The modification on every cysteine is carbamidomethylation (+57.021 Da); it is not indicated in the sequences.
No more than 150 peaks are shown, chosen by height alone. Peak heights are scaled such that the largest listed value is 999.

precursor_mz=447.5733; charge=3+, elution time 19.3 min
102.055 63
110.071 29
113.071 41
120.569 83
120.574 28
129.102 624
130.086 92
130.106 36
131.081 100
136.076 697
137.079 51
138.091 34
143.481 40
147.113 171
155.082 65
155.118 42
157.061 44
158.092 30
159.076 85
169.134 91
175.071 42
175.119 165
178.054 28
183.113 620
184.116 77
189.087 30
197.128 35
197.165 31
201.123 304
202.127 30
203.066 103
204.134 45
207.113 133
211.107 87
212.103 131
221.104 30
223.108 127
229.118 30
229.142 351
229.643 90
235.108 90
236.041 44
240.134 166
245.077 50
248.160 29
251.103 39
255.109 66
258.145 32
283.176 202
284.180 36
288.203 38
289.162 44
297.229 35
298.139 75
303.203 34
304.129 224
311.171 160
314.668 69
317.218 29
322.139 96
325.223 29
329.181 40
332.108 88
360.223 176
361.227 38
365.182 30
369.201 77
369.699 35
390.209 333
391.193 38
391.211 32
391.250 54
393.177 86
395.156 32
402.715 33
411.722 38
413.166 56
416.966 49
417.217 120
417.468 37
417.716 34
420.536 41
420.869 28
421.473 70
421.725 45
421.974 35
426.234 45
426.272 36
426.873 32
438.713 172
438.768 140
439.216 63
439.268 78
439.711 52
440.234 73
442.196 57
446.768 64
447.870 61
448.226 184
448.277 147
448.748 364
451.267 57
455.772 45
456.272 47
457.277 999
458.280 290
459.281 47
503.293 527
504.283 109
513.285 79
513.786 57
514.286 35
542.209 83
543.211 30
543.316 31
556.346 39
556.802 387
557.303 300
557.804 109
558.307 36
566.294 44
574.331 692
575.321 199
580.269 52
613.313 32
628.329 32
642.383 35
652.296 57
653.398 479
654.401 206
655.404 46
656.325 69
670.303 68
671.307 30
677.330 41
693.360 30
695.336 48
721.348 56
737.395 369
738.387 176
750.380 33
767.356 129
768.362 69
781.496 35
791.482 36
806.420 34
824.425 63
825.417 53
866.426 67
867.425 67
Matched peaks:
- 102.055: a1+
- 129.102: y1-H2O+
- 130.086: y1-NH3+
- 130.106: y1-H2O+ isotope
- 147.113: y1+
- 201.123: a2+
- 202.127: a2+ isotope
- 211.107: b2-H2O+
- 212.103: internal PGG
- 229.118: b2+
- 229.142: y5++
- 229.643: y5++ isotope
- 298.139: b3-H2O+
- 303.203: y3+
- 311.171: internal VPGG
- 325.223: internal KPV
- 332.108: internal SDE
- 360.223: y4+
- 361.227: y4+ isotope
- 391.250: y8++
- 413.166: b4-H2O+
- 455.772: y9++
- 456.272: y9++ isotope
- 457.277: y5+
- 458.280: y5+ isotope
- 459.281: y5+ 2nd isotope
- 504.283: y10-H2O++
- 513.285: y10++
- 513.786: y10++ isotope
- 514.286: y10++ 2nd isotope
- 542.209: b5-H2O+
- 543.211: b5-H2O+ isotope
- 556.346: y6+
- 556.802: y11++
- 557.303: y11++ isotope
- 557.804: y11++ 2nd isotope
- 558.307: y11++ 3rd isotope
- 653.398: y7+
- 654.401: y7+ isotope
- 655.404: y7+ 2nd isotope
- 670.303: b6-H2O+
- 671.307: b6-H2O+ isotope
- 767.356: b7-H2O+
- 768.362: b7-H2O+ isotope
- 781.496: y8+
- 866.426: b8-H2O+
- 867.425: b8-H2O+ isotope
Interpretation: EVSDEKPVPGGVK (prob. 99%)
Modified residues: none
Formula: C58H97N15O21
Monoisotopic mass: 1339.6983 Da
Backbone bonds with an ion: 10 of 12
Measured neutral mass: 1339.698 Da
Stretches of unproven order: E1-V2, G11-V12

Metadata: Proteins were digested with trypsin. Instrument = Orbitrap Ascend.